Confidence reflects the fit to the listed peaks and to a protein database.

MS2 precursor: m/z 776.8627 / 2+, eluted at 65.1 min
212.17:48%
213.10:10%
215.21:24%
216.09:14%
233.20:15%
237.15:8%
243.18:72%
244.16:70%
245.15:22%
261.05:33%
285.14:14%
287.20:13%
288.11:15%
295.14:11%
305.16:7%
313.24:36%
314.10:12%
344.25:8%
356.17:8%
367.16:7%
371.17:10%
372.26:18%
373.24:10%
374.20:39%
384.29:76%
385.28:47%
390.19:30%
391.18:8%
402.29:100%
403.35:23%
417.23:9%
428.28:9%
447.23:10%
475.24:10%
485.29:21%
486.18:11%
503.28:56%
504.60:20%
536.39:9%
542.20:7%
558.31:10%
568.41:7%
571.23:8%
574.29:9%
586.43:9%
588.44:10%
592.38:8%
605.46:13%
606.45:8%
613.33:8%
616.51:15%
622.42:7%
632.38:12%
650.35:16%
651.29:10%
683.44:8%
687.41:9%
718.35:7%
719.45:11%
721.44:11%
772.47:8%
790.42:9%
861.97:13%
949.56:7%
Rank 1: IEMELFADTTPNTA, confident
Modifications: none
Chemical formula: C67H105N15O25S
Theoretical neutral mass: 1551.7127 Da
Share of listed intensity explained: 34%
Source protein: Peptidyl-prolyl cis-trans isomerase CYP18-4 (CYP18-4, Q42406)
Residues: 20-33
Organism: Arabidopsis thaliana
Precursor neutral mass: 1551.711 Da
Residues the ladder does not order: I1-E2, E4-F6, N12-A14
Peak annotations:
215.21 → a2
243.18 → b2
287.20 → y3-H2O
305.16 → y3
356.17 → b3-H2O
374.20 → b3
402.29 → y4
403.35 → y4 iso1
475.24 → a4
485.29 → b4-H2O or y5-H2O
503.28 → y5 or b4
588.44 → a5
719.45 → y7
790.42 → y8
949.56 → b8

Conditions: Species: Arabidopsis thaliana. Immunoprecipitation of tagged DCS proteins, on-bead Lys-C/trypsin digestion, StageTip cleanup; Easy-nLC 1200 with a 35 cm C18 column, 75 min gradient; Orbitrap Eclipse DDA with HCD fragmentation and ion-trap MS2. Experimental condition: genotype: DCS4 overexpression (Flag tag); treatment: immunoprecipitation bait DCS4 (Flag tag). The digestion used trypsin. Fragmentation: HCD. Fragment tolerance: 0.5 m/z.